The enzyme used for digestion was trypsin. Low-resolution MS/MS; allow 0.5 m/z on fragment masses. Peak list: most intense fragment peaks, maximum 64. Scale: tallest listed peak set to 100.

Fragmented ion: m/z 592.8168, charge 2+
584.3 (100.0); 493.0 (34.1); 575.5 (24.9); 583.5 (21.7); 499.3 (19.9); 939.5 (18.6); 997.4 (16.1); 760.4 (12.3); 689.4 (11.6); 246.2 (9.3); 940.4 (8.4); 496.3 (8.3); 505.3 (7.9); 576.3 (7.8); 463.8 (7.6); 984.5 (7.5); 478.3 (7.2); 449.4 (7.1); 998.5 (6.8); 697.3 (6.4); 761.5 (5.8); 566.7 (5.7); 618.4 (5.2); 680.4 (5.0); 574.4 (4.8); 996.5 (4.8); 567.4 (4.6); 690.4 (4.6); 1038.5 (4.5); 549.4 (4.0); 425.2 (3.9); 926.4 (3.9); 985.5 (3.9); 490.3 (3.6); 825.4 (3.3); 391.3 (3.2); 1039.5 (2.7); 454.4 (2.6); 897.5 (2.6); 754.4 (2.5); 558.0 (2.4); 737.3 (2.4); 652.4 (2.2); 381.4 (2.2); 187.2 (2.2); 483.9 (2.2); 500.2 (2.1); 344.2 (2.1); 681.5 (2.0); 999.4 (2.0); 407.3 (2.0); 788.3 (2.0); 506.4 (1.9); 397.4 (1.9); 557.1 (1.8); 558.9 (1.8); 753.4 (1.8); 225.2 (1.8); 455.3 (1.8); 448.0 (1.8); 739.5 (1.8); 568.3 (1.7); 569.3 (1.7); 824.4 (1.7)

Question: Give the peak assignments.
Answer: 246.2 y_2, 344.2 y_3-17, 407.3 b_4-18, 425.2 b_4, 449.4 y_9(2+), 478.3 b_5-18, 493.0 y_10(2+), 496.3 b_5, 505.3 y_5, 506.4 y_5 iso1, 567.4 b_6, 568.3 b_6 iso1, 583.5 precursor-18(2+), 618.4 y_6, 652.4 a_7, 680.4 b_7, 681.5 b_7 iso1, 689.4 y_7, 690.4 y_7 iso1, 737.3 b_8, 760.4 y_8, 761.5 y_8 iso1, 824.4 b_9, 897.5 y_9, 939.5 b_10, 940.4 b_10 iso1, 984.5 y_10, 985.5 y_10 iso1, 1038.5 b_11, 1039.5 b_11 iso1

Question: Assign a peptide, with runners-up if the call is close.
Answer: SISHAALGSDVK (prob. 99%)